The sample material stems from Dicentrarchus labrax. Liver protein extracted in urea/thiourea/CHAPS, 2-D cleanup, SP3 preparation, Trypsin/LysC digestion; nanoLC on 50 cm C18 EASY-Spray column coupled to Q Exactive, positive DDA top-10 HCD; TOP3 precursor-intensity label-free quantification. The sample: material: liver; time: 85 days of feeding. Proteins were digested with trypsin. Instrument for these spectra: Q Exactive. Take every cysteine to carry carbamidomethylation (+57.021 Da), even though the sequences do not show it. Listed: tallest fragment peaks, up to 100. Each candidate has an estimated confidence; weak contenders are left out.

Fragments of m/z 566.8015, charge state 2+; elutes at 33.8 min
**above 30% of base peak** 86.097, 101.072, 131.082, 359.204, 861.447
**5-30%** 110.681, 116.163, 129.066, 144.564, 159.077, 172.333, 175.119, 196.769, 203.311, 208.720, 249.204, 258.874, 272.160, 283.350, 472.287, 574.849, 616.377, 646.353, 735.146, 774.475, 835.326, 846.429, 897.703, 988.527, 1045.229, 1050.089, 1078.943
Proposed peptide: SALSQSSLPSR (0.99)
Calculated mass: 1131.5884 Da
Error: +0.0 ppm
Bonds covered: 6 of 10
Protein's organism: Dicentrarchus labrax
Precursor neutral mass: 1131.588 Da
Stretches of unproven order: S1-A2, S4-Q5, P9-S10
Ions assigned: 86.097 (imm L/I), 101.072 (imm Q), 131.082 (a2), 159.077 (b2), 175.119 (y1), 272.160 (b3), 359.204 (y3), 472.287 (y4), 646.353 (y6), 861.447 (y8)